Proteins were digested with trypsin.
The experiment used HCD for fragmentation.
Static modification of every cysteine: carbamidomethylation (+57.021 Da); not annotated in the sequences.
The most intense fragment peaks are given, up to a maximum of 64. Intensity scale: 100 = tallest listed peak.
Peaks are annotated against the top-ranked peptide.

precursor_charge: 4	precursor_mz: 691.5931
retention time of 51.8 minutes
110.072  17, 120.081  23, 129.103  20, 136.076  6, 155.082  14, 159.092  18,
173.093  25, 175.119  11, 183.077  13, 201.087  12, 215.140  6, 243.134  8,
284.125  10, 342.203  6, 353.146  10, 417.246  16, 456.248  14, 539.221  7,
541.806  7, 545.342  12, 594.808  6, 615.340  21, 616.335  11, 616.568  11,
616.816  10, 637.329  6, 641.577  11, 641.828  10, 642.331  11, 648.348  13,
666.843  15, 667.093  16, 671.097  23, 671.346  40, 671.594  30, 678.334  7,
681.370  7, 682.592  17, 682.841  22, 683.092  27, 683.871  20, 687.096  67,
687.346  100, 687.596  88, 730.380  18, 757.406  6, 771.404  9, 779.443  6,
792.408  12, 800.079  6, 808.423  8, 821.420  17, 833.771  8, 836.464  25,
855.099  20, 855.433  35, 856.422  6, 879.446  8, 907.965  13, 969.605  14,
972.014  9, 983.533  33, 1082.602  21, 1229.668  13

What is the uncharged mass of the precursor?
2762.343 Da. Working: subtract the proton mass 1.00728 from the m/z, then multiply by 4.

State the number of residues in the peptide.
23 residues long.

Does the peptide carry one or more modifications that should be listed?
Reportable modification: yes; oxidation on M6.

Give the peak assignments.
687.346 [p-NH3^4+], 687.596 [p-NH3^4+ iso1], 687.096 [p-H2O^4+], 855.433 [y21^3+ iso1], 983.533 [y8], 836.464 [y7], 173.093 [a2], 120.081 [F immonium], 615.340 [y10^2+], 1082.602 [y9], 683.871 [y11^2+], 855.099 [y21^3+], 730.380 [y18^3+], 159.092 [W immonium], 110.072 [H immonium], 821.420 [y20^3+], 417.246 [y3], 456.248 [y11^3+], 1229.668 [y10], 907.965 [y15^2+], 183.077 [b2-H2O], 648.348 [y16^3+], 545.342 [y4], 792.408 [y19^3+], 201.087 [b2], 641.577 [y21^4+], 175.119 [y1], 641.828 [y21^4+ iso1], 284.125 [b3-H2O], 972.014 [y16^2+], 243.134 [internal-LE], 541.806 [y9^2+], 681.370 [y17^3+], 757.406 [y12^2+], 779.443 [y6], 215.140 [internal-LE-CO]

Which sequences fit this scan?
EATSWM[+15.9949]VKAETFHFVFGSFKLER, 99%